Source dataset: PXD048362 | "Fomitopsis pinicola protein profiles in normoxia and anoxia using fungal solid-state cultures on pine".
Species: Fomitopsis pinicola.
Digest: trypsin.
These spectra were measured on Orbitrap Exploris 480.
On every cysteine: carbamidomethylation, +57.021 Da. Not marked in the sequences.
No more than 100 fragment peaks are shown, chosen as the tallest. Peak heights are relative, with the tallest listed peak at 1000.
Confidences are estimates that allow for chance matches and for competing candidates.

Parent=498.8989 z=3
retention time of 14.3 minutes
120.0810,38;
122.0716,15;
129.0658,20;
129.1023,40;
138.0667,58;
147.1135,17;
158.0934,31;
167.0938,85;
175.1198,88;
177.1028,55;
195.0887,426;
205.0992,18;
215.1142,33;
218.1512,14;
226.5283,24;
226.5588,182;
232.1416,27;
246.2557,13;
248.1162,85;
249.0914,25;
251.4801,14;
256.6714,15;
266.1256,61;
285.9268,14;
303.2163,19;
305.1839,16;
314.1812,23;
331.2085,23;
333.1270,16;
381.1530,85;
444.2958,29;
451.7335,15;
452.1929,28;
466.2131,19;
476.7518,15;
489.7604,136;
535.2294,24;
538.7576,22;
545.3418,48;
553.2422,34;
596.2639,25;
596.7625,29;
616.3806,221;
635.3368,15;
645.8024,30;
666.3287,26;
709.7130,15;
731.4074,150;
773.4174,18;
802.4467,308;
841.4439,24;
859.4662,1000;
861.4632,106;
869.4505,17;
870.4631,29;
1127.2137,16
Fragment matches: 175.1198 y1 +R, 303.2163 y2 +K, 538.7576 y8^2+, 596.2639 y9^2+ +D, 645.8024 y10^2+ +V, 205.0992 b2 +GF, 158.0934 y1-NH3, 177.1028 a2, 120.0810 imm. F, 596.7625 y9^2+ iso1
Call: GFVDDDEEREKR, probable, 90%
Modified residues: none; Molecular formula: C61H95N19O25; Mass error: +0.1 ppm; Bond coverage: 5 of 11; Observed mass: 1493.675 Da; Order not shown by the fragments: G1-F2, D5-E10
Likely interfering peptide: HGADATIVGR, 2+, precursor 498.76. Ions: 195.0887 b2, 232.1416 y2, 266.1256 b3, 331.2085 y3, 381.1530 b4, 444.2958 y4, 452.1929 b5, 545.3418 y5, 553.2422 b6, 616.3806 y6, 666.3287 b7, 731.4074 y7, 802.4467 y8, 859.4662 y9